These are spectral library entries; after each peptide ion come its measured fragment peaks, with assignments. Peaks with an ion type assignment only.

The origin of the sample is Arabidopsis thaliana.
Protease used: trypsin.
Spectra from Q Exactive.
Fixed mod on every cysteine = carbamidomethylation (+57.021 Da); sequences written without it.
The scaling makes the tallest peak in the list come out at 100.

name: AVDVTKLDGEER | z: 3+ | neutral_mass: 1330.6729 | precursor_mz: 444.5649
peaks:
(143.118, 100) [a2];
(158.092, 4) [y1-NH3];
(171.113, 20) [b2];
(175.119, 31) [y1];
(187.108, 53) [internal-VD-CO];
(212.139, 2) [internal-TK-H2O];
(215.102, 18) [internal-VD];
(230.150, 23) [internal-TK];
(304.161, 21) [y2];
(423.717, 8) [y7^2+];
(474.242, 7) [y8^2+];
(490.225, 42) [y4];
(581.295, 11) [y10^2+];
(605.252, 36) [y5];
(718.335, 66) [y6];
(846.429, 17) [y7];
(947.476, 20) [y8]
//
Certainty: 99%

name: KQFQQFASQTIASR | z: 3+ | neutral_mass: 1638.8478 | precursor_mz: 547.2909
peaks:
(120.081, 100) [F immonium];
(158.092, 13) [y1-NH3];
(159.078, 4) [internal-AS];
(175.119, 37) [y1];
(187.145, 13) [internal-TI-CO];
(197.128, 4) [internal-TI-H2O];
(215.139, 7) [internal-TI];
(216.098, 7) [internal-SQ];
(240.134, 4) [b2-NH3];
(245.125, 9) [y2-NH3];
(262.153, 6) [y2];
(276.133, 8) [internal-QF];
(316.162, 8) [y3-NH3];
(333.188, 35) [y3];
(404.192, 4) [internal-QFQ];
(404.234, 2) [b3];
(446.274, 33) [y4];
(515.265, 9) [b4-NH3];
(532.295, 11) [b4];
(643.318, 12) [b5-NH3];
(658.357, 12) [y6-NH3];
(660.350, 26) [b5];
(675.377, 19) [y6];
(744.398, 13) [y7-H2O];
(745.388, 7) [y7-NH3];
(762.411, 45) [y7];
(790.388, 3) [b6-NH3];
(807.415, 8) [b6];
(815.436, 2) [y8-H2O];
(833.449, 18) [y8]
//
Certainty: 99%